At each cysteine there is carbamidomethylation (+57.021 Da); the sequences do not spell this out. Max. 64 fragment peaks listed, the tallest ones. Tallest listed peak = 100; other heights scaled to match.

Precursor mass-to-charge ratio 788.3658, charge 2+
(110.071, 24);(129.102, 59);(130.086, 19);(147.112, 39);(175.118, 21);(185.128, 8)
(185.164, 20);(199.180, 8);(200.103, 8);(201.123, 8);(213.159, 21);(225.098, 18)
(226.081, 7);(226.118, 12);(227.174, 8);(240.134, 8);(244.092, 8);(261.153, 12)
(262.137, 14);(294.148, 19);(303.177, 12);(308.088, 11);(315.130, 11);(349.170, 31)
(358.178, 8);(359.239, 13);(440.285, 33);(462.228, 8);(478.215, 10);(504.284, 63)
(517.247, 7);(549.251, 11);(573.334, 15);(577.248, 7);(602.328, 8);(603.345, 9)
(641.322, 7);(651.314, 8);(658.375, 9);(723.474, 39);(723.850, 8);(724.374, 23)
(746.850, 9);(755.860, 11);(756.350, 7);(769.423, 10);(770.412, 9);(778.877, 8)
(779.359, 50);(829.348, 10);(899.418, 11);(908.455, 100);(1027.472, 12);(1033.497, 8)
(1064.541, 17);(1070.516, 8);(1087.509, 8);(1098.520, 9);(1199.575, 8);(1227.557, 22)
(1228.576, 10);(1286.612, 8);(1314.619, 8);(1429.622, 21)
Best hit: ENAIDRAEQAESDK
Probability correct: 0.99
Mods: none | Chemical formula: C62H102N20O28 | Calculated monoisotopic mass: 1574.7172 Da | Mass error: -0.1 ppm | Intensity explained: 35% | Source protein: Tropomyosin 4b isoform X2 (tpm4b, A0AC58GFD8) | Position in protein: 16-29 | Order not shown by the fragments: I4-D5, R6-E8
Peaks accounted for:
(110.071, 24) <none>;(129.102, 59) <y1-H2O>;(130.086, 19) <y1-NH3>;(147.112, 39) <y1>;(175.118, 21) <none>;(185.128, 8) <none>
(185.164, 20) <none>;(199.180, 8) <none>;(200.103, 8) <none>;(201.123, 8) <none>;(213.159, 21) <none>;(225.098, 18) <none>
(226.081, 7) <b2-H2O>;(226.118, 12) <none>;(227.174, 8) <none>;(240.134, 8) <none>;(244.092, 8) <b2>;(261.153, 12) <none>
(262.137, 14) <y2>;(294.148, 19) <none>;(303.177, 12) <none>;(308.088, 11) <none>;(315.130, 11) <b3>;(349.170, 31) <y3>
(358.178, 8) <none>;(359.239, 13) <none>;(440.285, 33) <none>;(462.228, 8) <none>;(478.215, 10) <y4>;(504.284, 63) <none>
(517.247, 7) <y9^2>;(549.251, 11) <y5>;(573.334, 15) <none>;(577.248, 7) <none>;(602.328, 8) <none>;(603.345, 9) <none>
(641.322, 7) <none>;(651.314, 8) <none>;(658.375, 9) <none>;(723.474, 39) <none>;(723.850, 8) <y13^2>;(724.374, 23) <none>
(746.850, 9) <none>;(755.860, 11) <none>;(756.350, 7) <none>;(769.423, 10) <none>;(770.412, 9) <none>;(778.877, 8) <none>
(779.359, 50) <p-H2O^2>;(829.348, 10) <none>;(899.418, 11) <b8>;(908.455, 100) <none>;(1027.472, 12) <b9>;(1033.497, 8) <y9>
(1064.541, 17) <none>;(1070.516, 8) <a10>;(1087.509, 8) <none>;(1098.520, 9) <b10>;(1199.575, 8) <none>;(1227.557, 22) <b11>
(1228.576, 10) <none>;(1286.612, 8) <none>;(1314.619, 8) <y12-H2O>;(1429.622, 21) <b13>

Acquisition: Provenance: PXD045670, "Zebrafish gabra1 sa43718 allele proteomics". The sample analysed here came from Danio rerio. TCA precipitation, PreOmics iST tryptic digestion, C18 nanoLC (180 min gradient), Q Exactive Plus DDA top10 positive mode, label-free spectral counts. The sample: material: whole brain homogenate. The digestion used trypsin.